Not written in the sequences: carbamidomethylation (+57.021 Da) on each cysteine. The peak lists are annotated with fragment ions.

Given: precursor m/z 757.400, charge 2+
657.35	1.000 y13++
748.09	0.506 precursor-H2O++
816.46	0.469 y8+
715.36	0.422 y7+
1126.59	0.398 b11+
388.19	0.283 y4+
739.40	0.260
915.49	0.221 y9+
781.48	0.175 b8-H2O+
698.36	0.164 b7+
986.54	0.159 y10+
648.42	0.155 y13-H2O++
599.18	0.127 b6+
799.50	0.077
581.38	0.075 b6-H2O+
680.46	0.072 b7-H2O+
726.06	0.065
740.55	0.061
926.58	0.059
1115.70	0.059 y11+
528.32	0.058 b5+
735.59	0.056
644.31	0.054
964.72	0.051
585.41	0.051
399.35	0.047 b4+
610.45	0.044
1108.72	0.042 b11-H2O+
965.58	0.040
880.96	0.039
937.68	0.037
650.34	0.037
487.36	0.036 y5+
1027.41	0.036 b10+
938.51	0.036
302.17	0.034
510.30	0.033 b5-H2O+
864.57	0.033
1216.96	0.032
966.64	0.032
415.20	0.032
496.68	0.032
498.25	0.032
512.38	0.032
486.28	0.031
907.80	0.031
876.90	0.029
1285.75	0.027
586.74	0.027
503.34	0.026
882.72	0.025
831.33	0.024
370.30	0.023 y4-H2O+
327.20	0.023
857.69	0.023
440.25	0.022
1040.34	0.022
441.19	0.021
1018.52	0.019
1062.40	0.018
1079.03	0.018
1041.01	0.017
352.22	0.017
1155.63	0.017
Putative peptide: ISPTEAVTPMVPSGK (99%)
Bonds covered: 8 of 14
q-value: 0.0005
Protein match: Acetolactate synthase (ilvB, A0A0H3K9N7)
Position in protein: 567-581
Organism: Staphylococcus aureus
Precursor neutral mass: 1512.785 Da
Residues the ladder does not order: I1-S2, P3-T4, P9-M10, P12-K15

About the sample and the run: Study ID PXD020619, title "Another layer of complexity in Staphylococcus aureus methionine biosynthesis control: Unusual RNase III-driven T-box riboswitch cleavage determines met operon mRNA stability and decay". Sampled organism(s): Staphylococcus aureus subsp. aureus str. Newman. Recorded for this sample: strain: Newman; material: cells; medium: chemically defined medium without methionine; treatment: methionine addition after methionine deprivation; dose: 10 mM methionine. For digestion, trypsin was used. Low-resolution MS/MS; allow 0.5 m/z on fragment masses.